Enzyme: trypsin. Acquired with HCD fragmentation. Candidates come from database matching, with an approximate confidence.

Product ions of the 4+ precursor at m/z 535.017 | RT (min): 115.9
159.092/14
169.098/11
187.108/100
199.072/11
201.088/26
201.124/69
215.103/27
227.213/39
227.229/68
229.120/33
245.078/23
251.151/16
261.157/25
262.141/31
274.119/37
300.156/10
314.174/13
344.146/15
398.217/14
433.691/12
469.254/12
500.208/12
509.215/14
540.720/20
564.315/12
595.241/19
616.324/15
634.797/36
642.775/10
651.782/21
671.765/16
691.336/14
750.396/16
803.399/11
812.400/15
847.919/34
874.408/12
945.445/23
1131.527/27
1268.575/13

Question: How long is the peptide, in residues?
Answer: 18 residues.

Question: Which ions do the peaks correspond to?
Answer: 261.157 is y2, 398.217 is y3, 469.254 is y4, 616.324 is y5, 874.408 is y7, 945.445 is y8, 1131.527 is y9, 1268.575 is y10, 634.797 is y10++, 691.336 is y11++, 812.400 is y13++, 847.919 is y14++, 229.120 is b2, 344.146 is b3, 300.156 is y5-NH3++, 803.399 is y13-H2O++, 201.124 is a2, 187.108 is internal DV-CO, 201.088 is internal AE, 215.103 is internal DV, 245.078 is internal ED, 251.151 is internal LH, 314.174 is internal AEI, 159.092 is immonium W

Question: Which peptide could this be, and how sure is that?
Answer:
1. VEDVAEILHWAEEFAHNK: almost certain